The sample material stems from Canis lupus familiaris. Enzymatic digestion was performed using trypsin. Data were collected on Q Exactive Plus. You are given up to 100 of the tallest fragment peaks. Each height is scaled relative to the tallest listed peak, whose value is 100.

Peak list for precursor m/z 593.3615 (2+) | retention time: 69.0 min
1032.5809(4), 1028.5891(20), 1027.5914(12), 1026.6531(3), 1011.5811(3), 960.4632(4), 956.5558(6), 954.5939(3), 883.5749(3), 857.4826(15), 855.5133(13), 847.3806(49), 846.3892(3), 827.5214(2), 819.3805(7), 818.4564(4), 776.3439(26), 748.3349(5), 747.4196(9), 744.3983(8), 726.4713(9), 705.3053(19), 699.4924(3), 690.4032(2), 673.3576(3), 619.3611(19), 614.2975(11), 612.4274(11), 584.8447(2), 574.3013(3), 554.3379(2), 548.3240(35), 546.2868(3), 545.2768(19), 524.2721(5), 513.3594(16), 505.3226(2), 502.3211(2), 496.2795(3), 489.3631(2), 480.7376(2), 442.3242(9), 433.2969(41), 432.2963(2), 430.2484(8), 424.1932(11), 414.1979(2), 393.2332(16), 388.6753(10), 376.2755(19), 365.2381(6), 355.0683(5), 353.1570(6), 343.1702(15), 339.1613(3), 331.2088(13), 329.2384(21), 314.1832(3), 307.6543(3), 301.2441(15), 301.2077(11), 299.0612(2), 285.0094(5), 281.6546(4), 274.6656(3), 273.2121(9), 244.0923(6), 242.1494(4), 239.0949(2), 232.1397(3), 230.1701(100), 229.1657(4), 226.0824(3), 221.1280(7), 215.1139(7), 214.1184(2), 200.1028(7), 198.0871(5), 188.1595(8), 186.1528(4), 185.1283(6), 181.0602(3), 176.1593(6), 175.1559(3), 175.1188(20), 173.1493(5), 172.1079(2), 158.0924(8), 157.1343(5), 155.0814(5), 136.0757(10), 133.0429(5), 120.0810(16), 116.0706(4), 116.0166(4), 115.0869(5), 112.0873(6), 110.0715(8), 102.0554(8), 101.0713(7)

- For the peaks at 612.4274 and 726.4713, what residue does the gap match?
  The difference is 114.0439, which corresponds to asparagine (N), residue mass 114.0429.

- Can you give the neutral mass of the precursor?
  Taking the proton mass 1.00728 off the m/z and then multiplying by 2 gives 1184.708 Da.

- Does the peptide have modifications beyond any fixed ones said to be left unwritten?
  Yes: a TMT 6/10/11-plex tag on the N-terminus.

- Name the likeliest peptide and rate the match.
  * (+229.16)-VIAVNEVGR (confident, 99%)

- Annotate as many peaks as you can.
  imm. E (102.0554), imm. R-NH3 (112.0873), y1-NH3 (158.0924), y1 (175.1188), y2-NH3 (215.1139), whole tag (230.1701), y2 (232.1397), a1 (301.2441), y3-NH3 (314.1832), b1 (329.2384), y3 (331.2088), b2 (442.3242), b3 (513.3594), parent-NH3^2 (584.8447), b4 (612.4274), y6 (673.3576), b5 (726.4713), y7 (744.3983), a6 (827.5214), b6 (855.5133), y8 (857.4826)

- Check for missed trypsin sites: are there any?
  Zero.

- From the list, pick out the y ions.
  y1, y2, y3, y6, y7 and y8.

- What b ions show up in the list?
  b1, b2, b3, b4, b5 and b6.